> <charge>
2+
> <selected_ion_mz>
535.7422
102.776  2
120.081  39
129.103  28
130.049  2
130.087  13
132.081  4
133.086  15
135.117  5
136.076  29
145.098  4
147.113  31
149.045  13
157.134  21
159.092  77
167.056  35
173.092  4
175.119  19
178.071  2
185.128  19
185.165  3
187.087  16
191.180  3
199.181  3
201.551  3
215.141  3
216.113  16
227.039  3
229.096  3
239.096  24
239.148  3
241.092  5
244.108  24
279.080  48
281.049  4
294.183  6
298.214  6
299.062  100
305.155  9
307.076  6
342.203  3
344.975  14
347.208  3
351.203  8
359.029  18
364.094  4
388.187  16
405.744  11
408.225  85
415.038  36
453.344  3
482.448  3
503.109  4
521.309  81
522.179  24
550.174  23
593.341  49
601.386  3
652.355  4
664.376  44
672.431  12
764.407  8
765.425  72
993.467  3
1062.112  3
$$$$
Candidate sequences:
1. C[+39.9949]YGWIGGFK, probability 75%
2. something else, probability 25%
Explained peaks:
y1 147.113
y2 294.183
y3 351.203
y4 408.225
y5 521.309
y7 764.407
b2 307.076
b3 364.094
b4 550.174
y1-H2O 129.103
y1-NH3 130.087
a2 279.080
a4 522.179
imm. F 120.081
imm. Y 136.076
imm. W 159.092

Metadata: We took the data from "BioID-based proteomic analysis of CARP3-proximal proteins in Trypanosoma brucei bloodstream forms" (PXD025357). Taxonomy: Trypanosoma brucei. Conditions of this sample: material: cells; time: bloodstream form. Proteins were proteolysed with trypsin. Instrument: Q Exactive. The peak lists were processed by MaxQuant, which moves fragments of known charge to their 1+ m/z.